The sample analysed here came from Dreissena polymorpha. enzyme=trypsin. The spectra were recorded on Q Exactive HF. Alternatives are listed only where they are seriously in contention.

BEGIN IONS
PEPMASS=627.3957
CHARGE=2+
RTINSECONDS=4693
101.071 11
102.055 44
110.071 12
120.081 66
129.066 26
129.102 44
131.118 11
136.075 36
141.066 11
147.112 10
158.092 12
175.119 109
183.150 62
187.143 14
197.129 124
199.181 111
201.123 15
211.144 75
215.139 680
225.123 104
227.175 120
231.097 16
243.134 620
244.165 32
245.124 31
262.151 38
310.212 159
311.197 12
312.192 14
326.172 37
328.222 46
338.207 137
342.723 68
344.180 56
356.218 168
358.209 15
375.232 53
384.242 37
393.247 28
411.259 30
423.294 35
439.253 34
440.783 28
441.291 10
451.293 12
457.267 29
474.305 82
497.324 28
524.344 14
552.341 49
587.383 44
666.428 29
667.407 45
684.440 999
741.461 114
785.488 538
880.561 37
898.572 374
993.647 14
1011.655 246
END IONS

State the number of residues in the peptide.
11 residues in total.

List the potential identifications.
ELLLTPIVISR 99%

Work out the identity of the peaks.
y6 (684.440), a2 (215.139), b2 (243.134), y7 (785.488), y8 (898.572), y9 (1011.655), b3 (356.218), internal PIV (310.212), b3-H2O (338.207), internal LL (227.175), internal LL-CO (199.181), y1 (175.119), b2-H2O (225.123), y4 (474.305), internal PI (211.144), y6(2+) (342.723), internal PI-CO (183.150), y3 (375.232), b5-H2O (552.341), a3 (328.222), b6 (667.407), a1 (102.055), y5 (587.383), y2 (262.151), y7-H2O(2+) (384.242), y8-H2O (880.561), internal PIVI (423.294), y2-NH3 (245.124), internal TPIV (411.259), y6-H2O (666.428), y7(2+) (393.247), y8-H2O(2+) (440.783), y9-H2O(2+) (497.324), internal IS (201.123), y3-NH3 (358.209), y9-H2O (993.647), internal LTP (312.192), b4-H2O (451.293), y1-NH3 (158.092)

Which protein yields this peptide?
Actin-related protein 2/3 complex subunit 4 (DPMN_120424, A0A9D4GJS2), residues 45 to 55.